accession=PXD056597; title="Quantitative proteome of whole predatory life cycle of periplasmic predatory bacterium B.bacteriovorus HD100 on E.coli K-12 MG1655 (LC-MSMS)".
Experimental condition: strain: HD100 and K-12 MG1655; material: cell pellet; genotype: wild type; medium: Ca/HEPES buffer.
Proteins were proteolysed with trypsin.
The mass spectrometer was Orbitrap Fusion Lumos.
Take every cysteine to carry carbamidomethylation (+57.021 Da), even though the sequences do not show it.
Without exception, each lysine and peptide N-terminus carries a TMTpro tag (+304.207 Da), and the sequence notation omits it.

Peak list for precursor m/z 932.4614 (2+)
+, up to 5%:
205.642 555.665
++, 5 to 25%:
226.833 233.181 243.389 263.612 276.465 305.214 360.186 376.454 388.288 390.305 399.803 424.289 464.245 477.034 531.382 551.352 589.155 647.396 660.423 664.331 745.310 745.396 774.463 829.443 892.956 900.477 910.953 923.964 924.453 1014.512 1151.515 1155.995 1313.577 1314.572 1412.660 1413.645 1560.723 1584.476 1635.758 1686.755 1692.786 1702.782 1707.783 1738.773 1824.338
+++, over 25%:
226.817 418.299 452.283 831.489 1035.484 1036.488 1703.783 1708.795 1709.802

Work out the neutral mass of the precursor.
1862.908 Da. Working: subtract the proton mass 1.00728 from the m/z, then multiply by 2.

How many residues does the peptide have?
Residue count: 13.

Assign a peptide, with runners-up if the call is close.
FVYDANWAESTTR, 99%

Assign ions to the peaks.
mz,ion
305.21,whole tag
360.19,y3-NH3
424.29,a1
452.28,b1
464.25,y4
551.35,b2
664.33,y6
829.44,b4
900.48,b5
923.96,prec-NH3++
1014.51,b6
1035.48,y9
1036.49,y9 isotope
1313.58,y11
1314.57,y11 isotope
1412.66,y12

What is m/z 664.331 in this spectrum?
The annotation at m/z 664.331 is y6, which stands for the last 6 residues (AESTTR), charge 1+.

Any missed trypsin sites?
There are none.